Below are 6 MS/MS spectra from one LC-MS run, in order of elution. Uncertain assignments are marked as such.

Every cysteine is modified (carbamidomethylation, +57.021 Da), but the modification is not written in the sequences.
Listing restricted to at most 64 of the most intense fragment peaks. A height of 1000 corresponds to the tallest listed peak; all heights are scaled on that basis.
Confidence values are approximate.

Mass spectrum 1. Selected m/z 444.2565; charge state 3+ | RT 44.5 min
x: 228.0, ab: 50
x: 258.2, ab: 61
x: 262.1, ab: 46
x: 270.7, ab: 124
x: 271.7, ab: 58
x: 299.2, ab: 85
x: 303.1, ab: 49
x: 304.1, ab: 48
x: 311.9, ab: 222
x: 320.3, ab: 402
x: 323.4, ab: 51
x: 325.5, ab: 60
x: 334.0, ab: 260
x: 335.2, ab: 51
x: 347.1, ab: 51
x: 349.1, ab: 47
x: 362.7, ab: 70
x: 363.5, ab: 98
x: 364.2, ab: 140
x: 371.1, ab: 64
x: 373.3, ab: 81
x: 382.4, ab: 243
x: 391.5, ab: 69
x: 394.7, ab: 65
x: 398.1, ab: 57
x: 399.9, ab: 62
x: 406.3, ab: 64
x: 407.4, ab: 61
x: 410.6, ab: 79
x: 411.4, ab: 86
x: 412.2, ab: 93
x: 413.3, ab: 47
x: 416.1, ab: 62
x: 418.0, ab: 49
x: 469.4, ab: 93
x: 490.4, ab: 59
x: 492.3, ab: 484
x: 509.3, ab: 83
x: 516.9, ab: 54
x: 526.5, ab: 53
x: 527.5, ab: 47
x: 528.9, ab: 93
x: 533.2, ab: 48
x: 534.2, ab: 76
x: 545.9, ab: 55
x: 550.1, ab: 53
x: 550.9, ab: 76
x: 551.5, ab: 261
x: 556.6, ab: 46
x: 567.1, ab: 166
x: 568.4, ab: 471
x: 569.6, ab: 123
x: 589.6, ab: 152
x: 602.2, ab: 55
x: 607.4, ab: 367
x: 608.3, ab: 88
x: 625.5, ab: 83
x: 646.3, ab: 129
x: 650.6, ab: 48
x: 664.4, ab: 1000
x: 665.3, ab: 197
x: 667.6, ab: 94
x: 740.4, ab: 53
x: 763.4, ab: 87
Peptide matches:
  KKLVVVGDGACGK (very strong, 99%)
Bond coverage: 6 of 12
Observed mass: 1329.748 Da
Fragment assignments: 347.1 -> y3-NH3; 364.2 -> y3; 373.3 -> y8-H2O++; 382.4 -> y8++; 411.4 -> b8-H2O++; 469.4 -> b4; 492.3 -> y5; 528.9 -> y11-H2O++; 551.5 -> b5-NH3; 568.4 -> b5; 607.4 -> y6; 608.3 -> y6 isotope; 646.3 -> y7-H2O; 664.4 -> y7; 665.3 -> y7 isotope; 667.6 -> b6; 763.4 -> y8

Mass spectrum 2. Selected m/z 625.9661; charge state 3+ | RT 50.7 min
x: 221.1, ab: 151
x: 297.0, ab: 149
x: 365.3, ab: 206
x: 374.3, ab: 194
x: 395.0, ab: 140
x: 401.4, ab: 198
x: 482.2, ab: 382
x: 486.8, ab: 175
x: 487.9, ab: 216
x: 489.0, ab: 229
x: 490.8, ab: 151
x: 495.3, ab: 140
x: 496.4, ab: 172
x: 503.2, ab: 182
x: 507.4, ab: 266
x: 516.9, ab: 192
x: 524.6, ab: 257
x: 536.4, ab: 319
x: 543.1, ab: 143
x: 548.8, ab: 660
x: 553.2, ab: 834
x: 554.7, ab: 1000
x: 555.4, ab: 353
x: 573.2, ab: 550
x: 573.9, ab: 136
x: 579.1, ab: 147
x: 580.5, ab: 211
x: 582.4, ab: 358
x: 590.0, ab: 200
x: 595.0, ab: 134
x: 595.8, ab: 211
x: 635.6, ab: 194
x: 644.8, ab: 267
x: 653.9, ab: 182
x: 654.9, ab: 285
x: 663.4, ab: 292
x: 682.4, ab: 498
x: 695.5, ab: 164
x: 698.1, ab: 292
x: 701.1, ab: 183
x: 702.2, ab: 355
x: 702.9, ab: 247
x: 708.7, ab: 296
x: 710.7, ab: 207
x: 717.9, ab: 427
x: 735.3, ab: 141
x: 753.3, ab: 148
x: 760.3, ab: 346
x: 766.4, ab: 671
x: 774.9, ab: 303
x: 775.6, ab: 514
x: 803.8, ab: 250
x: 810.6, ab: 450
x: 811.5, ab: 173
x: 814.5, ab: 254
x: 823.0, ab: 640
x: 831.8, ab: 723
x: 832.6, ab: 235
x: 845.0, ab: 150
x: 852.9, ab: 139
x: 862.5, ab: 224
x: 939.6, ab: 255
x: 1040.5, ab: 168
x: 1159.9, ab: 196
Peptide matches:
  DVIDKQHTEQEASYGR (very strong, 99%)
Bond coverage: 8 of 15
Observed mass: 1874.876 Da
Fragment assignments: 482.2 -> y4; 553.2 -> y5; 554.7 -> y14+++; 682.4 -> y6; 698.1 -> b12++; 774.9 -> y13++; 810.6 -> y7; 811.5 -> y7 isotope; 823.0 -> b14++; 831.8 -> y14++; 1040.5 -> y9

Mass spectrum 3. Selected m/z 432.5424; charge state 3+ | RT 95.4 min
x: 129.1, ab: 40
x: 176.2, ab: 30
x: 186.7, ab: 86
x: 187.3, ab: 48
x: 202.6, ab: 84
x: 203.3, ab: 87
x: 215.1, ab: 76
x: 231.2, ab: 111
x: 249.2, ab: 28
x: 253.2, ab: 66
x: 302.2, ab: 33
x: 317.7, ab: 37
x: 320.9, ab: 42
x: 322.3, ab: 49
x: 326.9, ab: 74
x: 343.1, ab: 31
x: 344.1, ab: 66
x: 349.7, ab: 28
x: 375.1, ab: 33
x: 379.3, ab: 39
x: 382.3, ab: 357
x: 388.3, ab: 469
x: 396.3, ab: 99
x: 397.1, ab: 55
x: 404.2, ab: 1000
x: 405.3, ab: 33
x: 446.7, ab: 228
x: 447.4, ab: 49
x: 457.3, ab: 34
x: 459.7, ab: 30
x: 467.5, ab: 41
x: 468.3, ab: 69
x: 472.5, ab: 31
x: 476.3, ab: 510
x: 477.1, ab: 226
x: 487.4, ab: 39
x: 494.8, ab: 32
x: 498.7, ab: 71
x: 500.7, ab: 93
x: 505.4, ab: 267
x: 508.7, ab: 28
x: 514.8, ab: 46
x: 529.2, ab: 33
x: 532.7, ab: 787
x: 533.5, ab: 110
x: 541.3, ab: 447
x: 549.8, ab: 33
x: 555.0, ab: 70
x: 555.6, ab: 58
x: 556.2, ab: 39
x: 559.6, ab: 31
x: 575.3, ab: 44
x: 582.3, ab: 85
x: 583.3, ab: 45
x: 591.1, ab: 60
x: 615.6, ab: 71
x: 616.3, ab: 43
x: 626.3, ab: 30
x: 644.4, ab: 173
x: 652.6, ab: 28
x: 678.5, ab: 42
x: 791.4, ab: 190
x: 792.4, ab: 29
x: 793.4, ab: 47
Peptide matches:
  DVKWDFTPCK (very strong, 99%)
Bond coverage: 5 of 9
Observed mass: 1294.605 Da
Fragment assignments: 202.6 -> y3++; 215.1 -> b2; 326.9 -> y5++; 396.3 -> b6++; 404.2 -> y3; 405.3 -> y3 isotope; 446.7 -> b7++; 505.4 -> y4; 529.2 -> b4; 541.3 -> y8++; 582.3 -> y9-NH3++ or y9-H2O++; 644.4 -> b5; 791.4 -> b6; 792.4 -> b6 isotope

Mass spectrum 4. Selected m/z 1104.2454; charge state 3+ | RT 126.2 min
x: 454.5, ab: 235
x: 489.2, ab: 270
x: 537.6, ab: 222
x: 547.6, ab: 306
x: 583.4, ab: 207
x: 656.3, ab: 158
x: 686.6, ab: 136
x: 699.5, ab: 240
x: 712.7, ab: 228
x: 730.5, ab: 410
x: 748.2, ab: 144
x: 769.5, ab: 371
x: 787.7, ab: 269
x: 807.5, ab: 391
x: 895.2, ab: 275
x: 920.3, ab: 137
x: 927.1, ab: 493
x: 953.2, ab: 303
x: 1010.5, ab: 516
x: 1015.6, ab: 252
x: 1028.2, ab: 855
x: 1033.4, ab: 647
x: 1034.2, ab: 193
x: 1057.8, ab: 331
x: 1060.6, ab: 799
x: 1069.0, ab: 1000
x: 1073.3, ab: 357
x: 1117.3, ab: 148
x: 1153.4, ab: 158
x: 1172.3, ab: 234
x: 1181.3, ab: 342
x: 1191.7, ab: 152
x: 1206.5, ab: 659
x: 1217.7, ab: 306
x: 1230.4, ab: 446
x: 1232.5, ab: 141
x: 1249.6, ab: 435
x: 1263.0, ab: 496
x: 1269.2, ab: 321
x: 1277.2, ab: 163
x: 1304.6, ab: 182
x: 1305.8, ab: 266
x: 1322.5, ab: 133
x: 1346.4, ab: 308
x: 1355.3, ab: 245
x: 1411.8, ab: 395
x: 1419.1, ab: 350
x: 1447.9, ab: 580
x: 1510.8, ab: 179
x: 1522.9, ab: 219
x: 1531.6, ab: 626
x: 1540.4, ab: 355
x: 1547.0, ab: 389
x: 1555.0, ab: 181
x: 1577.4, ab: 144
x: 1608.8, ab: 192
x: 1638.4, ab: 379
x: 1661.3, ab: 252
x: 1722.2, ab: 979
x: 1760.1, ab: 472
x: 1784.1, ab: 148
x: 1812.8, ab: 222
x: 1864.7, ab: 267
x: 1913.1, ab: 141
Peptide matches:
  ITPTQQQQQIQLDAQAAQQLQYGGALGTVGR (strong, 90%)
Bond coverage: 11 of 30
Observed mass: 3309.714 Da
Fragment assignments: 489.2 -> y5; 730.5 -> y8; 787.7 -> y9; 895.2 -> y18++; 1060.6 -> b19++; 1073.3 -> y21++; 1117.3 -> b20++; 1172.3 -> b21-H2O++; 1181.3 -> b21++; 1191.7 -> y12; 1263.0 -> b22++; 1346.4 -> b25-H2O++; 1355.3 -> b25++; 1411.8 -> b26++; 1447.9 -> y14; 1522.9 -> b13; 1531.6 -> b29-H2O++; 1540.4 -> b29++

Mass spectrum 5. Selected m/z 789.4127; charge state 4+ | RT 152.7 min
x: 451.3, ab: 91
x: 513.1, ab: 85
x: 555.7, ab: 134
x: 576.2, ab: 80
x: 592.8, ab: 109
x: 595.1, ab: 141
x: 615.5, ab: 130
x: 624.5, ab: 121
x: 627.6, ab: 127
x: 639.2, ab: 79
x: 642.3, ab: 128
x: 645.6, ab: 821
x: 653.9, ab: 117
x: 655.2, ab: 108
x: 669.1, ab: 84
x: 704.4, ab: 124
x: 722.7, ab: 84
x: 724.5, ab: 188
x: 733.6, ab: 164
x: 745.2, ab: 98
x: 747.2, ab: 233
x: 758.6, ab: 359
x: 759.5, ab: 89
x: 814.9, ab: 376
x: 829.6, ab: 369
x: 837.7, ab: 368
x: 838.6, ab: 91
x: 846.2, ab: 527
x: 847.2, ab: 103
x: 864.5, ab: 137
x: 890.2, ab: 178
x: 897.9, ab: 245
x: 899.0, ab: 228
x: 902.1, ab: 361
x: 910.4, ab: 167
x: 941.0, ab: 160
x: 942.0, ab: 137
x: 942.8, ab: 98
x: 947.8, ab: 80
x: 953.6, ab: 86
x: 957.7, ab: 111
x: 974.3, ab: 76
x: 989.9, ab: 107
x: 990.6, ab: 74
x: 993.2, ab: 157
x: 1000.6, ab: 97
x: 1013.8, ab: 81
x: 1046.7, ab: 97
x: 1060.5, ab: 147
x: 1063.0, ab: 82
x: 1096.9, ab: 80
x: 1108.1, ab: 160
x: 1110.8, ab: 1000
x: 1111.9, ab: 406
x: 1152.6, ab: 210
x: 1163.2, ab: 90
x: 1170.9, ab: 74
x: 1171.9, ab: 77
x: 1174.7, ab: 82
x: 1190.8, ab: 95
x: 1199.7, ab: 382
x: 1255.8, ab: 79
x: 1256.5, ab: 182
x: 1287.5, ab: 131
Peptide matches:
  TSFETFPDKVAIQLNDTHPALAIPELMR (very strong, 99%)
Bond coverage: 11 of 27
Observed mass: 3153.622 Da
Fragment assignments: 645.6 -> y5; 669.1 -> b12++; 758.6 -> y6; 759.5 -> y6 isotope; 814.9 -> y22+++; 829.6 -> y7; 837.7 -> b23+++ or b15-H2O++; 846.2 -> y15++; 897.9 -> y24+++; 910.4 -> y16++; 989.9 -> y26+++; 1013.8 -> y9; 1110.8 -> y10; 1111.9 -> y10 isotope; 1152.6 -> b10; 1255.8 -> b23++

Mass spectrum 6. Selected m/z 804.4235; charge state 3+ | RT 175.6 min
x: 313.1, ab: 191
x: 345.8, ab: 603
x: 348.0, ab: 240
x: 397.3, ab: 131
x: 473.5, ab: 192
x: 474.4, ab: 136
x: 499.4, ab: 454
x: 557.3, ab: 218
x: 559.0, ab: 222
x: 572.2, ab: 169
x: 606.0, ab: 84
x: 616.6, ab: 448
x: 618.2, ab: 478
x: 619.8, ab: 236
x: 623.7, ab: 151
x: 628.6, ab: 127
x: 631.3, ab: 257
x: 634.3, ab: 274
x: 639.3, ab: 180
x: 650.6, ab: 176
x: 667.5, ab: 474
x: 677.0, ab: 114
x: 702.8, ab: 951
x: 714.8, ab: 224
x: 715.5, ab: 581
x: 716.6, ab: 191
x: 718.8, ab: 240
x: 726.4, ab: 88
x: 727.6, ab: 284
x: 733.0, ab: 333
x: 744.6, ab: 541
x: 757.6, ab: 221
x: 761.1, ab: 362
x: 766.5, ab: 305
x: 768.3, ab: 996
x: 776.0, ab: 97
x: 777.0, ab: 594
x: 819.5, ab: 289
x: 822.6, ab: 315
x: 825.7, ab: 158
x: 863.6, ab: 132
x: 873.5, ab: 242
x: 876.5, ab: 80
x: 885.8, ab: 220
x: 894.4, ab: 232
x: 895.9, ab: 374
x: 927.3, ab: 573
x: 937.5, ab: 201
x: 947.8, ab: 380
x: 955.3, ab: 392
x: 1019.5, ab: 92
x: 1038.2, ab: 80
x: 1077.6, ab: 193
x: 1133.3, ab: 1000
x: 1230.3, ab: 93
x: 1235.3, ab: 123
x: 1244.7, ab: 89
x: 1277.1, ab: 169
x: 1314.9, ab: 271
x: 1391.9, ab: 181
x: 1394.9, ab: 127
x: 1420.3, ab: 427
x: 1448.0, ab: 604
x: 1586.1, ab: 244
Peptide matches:
  AGTTPYVQAFDSLLAGPVAEYLK (weak, 60%)
Observed mass: 2410.249 Da
Fragment assignments: 313.1 -> b4-H2O; 345.8 -> b7++; 619.8 -> b12++; 631.3 -> y12++; 667.5 -> b13-H2O++; 733.0 -> b14++; 768.3 -> b15++; 819.5 -> y7; 876.5 -> y8; 947.8 -> y9; 1019.5 -> b10-NH3; 1133.3 -> b22++

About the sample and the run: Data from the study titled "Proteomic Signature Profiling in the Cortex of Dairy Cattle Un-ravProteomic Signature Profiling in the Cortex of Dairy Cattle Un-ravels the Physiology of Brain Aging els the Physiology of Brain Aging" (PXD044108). Taxonomy: Bos taurus. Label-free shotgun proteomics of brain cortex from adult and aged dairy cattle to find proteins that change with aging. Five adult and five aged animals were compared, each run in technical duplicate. Recorded for this sample: material: brain cortex; health: healthy; treatment: adult (7-12 years). Protein digestion was performed with trypsin. Data were collected with CID fragmentation on LTQ Orbitrap. Fragment masses are of low resolution, good to about 0.5 m/z.